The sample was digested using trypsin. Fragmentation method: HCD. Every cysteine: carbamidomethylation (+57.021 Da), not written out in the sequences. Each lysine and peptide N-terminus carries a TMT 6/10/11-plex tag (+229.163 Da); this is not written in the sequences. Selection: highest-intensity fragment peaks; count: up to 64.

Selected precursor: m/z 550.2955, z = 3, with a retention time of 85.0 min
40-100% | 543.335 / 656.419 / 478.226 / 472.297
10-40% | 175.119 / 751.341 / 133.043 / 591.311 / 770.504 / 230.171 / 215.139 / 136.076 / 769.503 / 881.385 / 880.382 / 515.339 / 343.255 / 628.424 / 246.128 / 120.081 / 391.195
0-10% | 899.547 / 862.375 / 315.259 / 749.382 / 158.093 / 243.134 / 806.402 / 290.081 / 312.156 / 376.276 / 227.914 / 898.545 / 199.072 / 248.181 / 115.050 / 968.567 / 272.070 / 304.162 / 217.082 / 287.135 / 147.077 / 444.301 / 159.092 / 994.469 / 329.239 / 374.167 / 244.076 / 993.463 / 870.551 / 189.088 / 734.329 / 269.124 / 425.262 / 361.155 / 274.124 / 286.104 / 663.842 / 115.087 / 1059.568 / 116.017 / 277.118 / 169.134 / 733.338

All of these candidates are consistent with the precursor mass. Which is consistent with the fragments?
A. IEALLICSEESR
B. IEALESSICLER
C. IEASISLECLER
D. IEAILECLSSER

It's D: IEAILECLSSER.

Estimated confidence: very strong
Marked peaks: imm C(cam) 133.043 | y1-NH3 158.093 | y1 175.119 | internal SE-CO 189.088 | internal SE-H2O 199.072 | internal LE-CO 215.139 | internal SE 217.082 | intact tag 230.171 | internal LE 243.134 | internal CL-CO 246.128 | internal EC-H2O 272.070 | internal CL 274.124 | y2-NH3 287.135 | internal EC 290.081 | y2 304.162 | a1 315.259 | b1 343.255 | internal CLS 361.155 | y3-NH3 374.167 | y3 391.195 | a2 444.301 | b2 472.297 | y4 478.226 | a3 515.339 | b3 543.335 | y5 591.311 | a4 628.424 | b4 656.419 | y6-H2O 733.338 | y6 751.341 | b5 769.503 | y7-H2O 862.375 | a6 870.551 | y7 880.382 | y7 M+1 881.385 | b6 898.545 | y8 993.463 | y8 M+1 994.469